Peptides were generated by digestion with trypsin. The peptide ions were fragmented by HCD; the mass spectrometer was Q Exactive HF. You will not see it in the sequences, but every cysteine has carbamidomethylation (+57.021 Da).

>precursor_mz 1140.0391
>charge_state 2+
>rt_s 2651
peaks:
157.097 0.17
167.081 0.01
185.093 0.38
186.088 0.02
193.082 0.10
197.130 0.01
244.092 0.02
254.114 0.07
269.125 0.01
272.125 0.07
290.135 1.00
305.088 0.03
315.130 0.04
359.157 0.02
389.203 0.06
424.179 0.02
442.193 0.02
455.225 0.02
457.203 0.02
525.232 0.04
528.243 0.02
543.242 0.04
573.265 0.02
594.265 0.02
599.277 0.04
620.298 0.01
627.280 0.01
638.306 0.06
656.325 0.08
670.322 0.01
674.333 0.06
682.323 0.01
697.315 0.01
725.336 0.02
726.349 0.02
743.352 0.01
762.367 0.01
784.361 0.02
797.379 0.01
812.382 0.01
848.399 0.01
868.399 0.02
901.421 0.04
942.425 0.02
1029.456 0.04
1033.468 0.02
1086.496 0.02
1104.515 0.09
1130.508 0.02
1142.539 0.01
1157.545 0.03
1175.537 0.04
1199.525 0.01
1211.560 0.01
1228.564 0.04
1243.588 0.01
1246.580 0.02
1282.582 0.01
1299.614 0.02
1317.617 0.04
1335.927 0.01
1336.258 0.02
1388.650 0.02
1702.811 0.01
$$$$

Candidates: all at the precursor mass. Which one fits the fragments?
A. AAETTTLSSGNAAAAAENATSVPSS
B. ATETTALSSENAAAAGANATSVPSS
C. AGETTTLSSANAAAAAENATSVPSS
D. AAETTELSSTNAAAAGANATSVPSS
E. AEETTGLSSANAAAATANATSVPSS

C, which is AGETTTLSSANAAAAAENATSVPSS. Matched b and y ions per candidate: 12 for A, 5 for B, 14 for C, 6 for D and 5 for E.

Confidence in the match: 99%
Fragment annotation: 193.08 y2, 290.14 y3, 389.20 y4, 762.37 y8, 359.16 b4, 674.33 b7, 848.40 b9, 1033.47 b11, 1104.52 b12, 1175.54 b13, 1246.58 b14, 1317.62 b15, 1388.65 b16, 1702.81 b19, 272.13 y3-H2O, 442.19 b5-H2O, 543.24 b6-H2O, 656.33 b7-H2O, 743.35 b8-H2O, 901.42 b10-H2O, 1086.50 b12-H2O, 1157.55 b13-H2O, 1228.56 b14-H2O, 1299.61 b15-H2O, 157.10 int. PS-CO, 167.08 int. PS-H2O, 185.09 int. PS, 186.09 int. AN, 197.13 int. VP, 244.09 int. EN, 315.13 int. AEN